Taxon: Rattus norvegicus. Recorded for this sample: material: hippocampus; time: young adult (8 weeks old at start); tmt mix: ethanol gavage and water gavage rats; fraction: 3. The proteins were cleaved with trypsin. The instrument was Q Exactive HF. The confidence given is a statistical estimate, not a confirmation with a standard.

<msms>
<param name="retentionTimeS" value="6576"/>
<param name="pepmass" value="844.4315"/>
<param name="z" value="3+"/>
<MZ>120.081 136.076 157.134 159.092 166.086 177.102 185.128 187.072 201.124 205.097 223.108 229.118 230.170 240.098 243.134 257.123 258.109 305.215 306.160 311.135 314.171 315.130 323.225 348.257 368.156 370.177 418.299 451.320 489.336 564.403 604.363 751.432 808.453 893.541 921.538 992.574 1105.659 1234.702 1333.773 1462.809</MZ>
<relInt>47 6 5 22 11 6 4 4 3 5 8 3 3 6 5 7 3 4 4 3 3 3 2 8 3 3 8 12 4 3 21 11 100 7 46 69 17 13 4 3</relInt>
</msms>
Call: [TMTpro]-LADFGLAIEVEGEQQAWFGF (confidence 99%)
Modified residues: a TMTpro tag on the N-terminus | Elemental formula: C113[13C]7H172N24[15N]2O34 | Theoretical neutral mass: 2530.2705 Da | Mass error: +0.9 ppm | Intensity explained: 90% | Bonds covered: 14 of 19 | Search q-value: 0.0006 | Protein's organism: Rattus norvegicus | Precursor neutral mass: 2530.273 Da | Termini: one end was not made by the enzyme | Stretches of unproven order: G12-W17
Interpreted peaks: 166.086 = y1; 223.108 = y2; 370.177 = y3; 418.299 = b1; 489.336 = b2; 604.363 = b3; 751.432 = b4; 808.453 = b5; 921.538 = b6; 992.574 = b7; 1105.659 = b8; 1234.702 = b9; 1333.773 = b10; 1462.809 = b11; 205.097 = y2-H2O; 893.541 = a6; 157.134 = int LA-CO; 185.128 = int LA; 187.072 = int AD; 201.124 = int EV-CO; 229.118 = int EV; 240.098 = int EQ-H2O; 243.134 = int IE; 257.123 = int QQ; 258.109 = int EQ; 314.171 = int AIE; 315.130 = int GEQ; 120.081 = immonium F; 159.092 = immonium W; 305.215 = cleaved tag